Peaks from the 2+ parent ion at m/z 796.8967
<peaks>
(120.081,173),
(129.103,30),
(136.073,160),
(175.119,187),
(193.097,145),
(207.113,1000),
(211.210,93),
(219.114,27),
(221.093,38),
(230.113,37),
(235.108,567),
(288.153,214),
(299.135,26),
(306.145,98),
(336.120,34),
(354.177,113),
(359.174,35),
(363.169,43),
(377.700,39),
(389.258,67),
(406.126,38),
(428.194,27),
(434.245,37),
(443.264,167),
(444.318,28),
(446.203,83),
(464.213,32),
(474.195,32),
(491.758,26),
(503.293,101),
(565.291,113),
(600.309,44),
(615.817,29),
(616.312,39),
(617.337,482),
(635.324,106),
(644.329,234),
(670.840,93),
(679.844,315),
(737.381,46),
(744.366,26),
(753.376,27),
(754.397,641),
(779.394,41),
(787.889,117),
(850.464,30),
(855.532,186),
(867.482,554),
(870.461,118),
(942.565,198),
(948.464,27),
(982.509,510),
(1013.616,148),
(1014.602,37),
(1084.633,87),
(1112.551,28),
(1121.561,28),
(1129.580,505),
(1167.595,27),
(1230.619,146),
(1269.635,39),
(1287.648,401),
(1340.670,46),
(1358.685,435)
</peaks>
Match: SFAGTFDLHNNTLR - 99%
Formula: C70H105N21O22
Precursor mass error: +2.9 ppm
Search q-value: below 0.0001
Source protein: Peptide chain release factor 3 (prfC, Q576Q3)
Neutral mass: 1591.779 Da
Order taken from the database: N11-L13
Interpreted peaks: 120.081 imm F | 175.119 y1 | 207.113 a2 | 219.114 FA internal | 230.113 AGT internal | 235.108 b2 | 306.145 b3 | 363.169 b4 | 434.245 y7^2+ | 446.203 b5-H2O | 464.213 b5 | 491.758 y8^2+ | 503.293 y4 | 565.291 y9^2+ | 600.309 y5-NH3 | 615.817 y10^2+ | 617.337 y5 | 635.324 y11-H2O^2+ | 644.329 y11^2+ | 670.840 y12-H2O^2+ | 679.844 y12^2+ | 744.366 y13-H2O^2+ | 753.376 y13^2+ | 754.397 y6 | 787.889 precursor-H2O^2+ | 850.464 y7-NH3 | 867.482 y7 | 982.509 y8 | 1112.551 y9-NH3 | 1129.580 y9 | 1230.619 y10 | 1269.635 y11-H2O | 1287.648 y11 | 1340.670 y12-H2O | 1358.685 y12

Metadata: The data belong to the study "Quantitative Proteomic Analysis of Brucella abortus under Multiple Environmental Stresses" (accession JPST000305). The specimen is from Brucella abortus. Conditions of this sample: strain: 104-M; material: cells. Cleaved with trypsin. The instrument used was Q Exactive.